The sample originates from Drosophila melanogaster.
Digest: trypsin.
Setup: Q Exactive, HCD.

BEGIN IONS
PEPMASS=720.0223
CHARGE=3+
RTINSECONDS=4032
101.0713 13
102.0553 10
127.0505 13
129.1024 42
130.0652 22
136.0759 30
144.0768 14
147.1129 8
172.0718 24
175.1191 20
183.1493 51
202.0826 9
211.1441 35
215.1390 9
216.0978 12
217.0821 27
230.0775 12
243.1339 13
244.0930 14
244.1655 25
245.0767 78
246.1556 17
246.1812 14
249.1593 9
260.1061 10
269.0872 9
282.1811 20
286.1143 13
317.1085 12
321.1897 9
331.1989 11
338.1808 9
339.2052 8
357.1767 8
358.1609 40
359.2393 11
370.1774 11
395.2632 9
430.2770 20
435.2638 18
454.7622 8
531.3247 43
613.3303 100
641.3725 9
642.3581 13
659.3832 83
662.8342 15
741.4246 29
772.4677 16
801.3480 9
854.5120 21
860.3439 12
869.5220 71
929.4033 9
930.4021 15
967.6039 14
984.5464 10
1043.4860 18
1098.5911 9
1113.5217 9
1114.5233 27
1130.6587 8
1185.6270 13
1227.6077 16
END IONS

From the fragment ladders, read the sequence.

The precursor sits at m/z 720.0223 with charge 3+, so the neutral mass is 2157.045 Da.

y series, read from the C-terminus, starting from water plus a proton (19.018):
y1 175.1191: +156.1013 = R
y2 246.1556: +71.0365 = A
y3 359.2393: +113.0837 = L/I
y4 430.2770: +71.0377 = A
y5 531.3247: +101.0477 = T
y6 659.3832: +128.0585 = Q
y7 772.4677: +113.0845 = L/I
y8 869.5220: +97.0543 = P
y9 984.5464: +115.0244 = D
y10 1098.5911: +114.0447 = N
y11 1185.6270: +87.0359 = S
Step from the last y ion to MH+: 972.43 = a gap (residues unknown)

Take a proton (1.007) as the start and read the b series from the N-terminus:
b2 245.0767: +244.0694 = a gap that could be D + E, or M(+15.99) + P
b3 358.1609: +113.0842 = L/I
b ion 860.3439: +502.1830 = a gap (residues unknown)

From b 860.3439, y 1185.6270 and the neutral mass: 113.09 = L/I

That gives (244.0694 Da)L(502.1830 Da)LSNDPLQTALAR; these steps do not settle the rest. Read L as L or I.

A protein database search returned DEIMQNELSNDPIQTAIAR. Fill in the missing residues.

DE accounts for the 244.0694 gap (calc. 244.070).
MQNE accounts for the 502.1830 gap (calc. 502.185).
Total: 2157.037 Da calculated, 2157.045 Da from the precursor.

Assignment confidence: 99%
Annotated peaks: 101.0713 immonium Q; 102.0553 immonium E; 175.1191 y1+; 217.0821 a2+; 245.0767 b2+; 246.1556 y2+; 317.1085 int SND; 321.1897 y6-H2O++; 339.2052 int PIQ; 357.1767 int NEL; 358.1609 b3+; 359.2393 y3+; 430.2770 y4+; 435.2638 y8++; 531.3247 y5+; 641.3725 y6-H2O+; 642.3581 y6-NH3+; 659.3832 y6+; 772.4677 y7+; 860.3439 b7+; 869.5220 y8+; 984.5464 y9+; 1098.5911 y10+; 1185.6270 y11+